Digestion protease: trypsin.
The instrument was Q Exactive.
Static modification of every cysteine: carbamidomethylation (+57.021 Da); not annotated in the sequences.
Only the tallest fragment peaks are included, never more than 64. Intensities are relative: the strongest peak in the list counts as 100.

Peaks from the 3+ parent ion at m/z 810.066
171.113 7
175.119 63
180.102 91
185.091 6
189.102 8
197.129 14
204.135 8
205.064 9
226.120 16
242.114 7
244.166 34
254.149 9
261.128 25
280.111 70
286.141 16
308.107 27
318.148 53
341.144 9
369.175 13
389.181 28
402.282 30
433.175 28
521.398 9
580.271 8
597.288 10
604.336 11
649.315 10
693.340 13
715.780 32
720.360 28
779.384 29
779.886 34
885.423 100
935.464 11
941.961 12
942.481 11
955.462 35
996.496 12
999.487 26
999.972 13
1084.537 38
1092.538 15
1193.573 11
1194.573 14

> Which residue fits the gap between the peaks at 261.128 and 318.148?
The peaks are 57.020 apart, matching glycine (G) with residue mass 57.021.

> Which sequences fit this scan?
IM[Oxidation]GLDLPDGGHLTHGYMSDVKR
Reliability: 99%

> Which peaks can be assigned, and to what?
171.113: internal GL | 175.119: y1 | 197.129: b2-CH4SO | 205.064: internal M[Oxidation]G | 254.149: b3-CH4SO | 261.128: b2 | 286.141: internal GLD | 318.148: b3 | 402.282: y3 | 433.175: internal M[Oxidation]GLD | 597.288: y10++ | 604.336: y5 | 779.384: y14++ | 779.886: y14++ isotope | 885.423: y16++ | 941.961: y17++ | 955.462: y8 | 999.487: y18++ | 1084.537: y20++ | 1092.538: y9 | 1193.573: y10 | 1194.573: y10 isotope

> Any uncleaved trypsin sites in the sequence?
Missed after K21; count 1.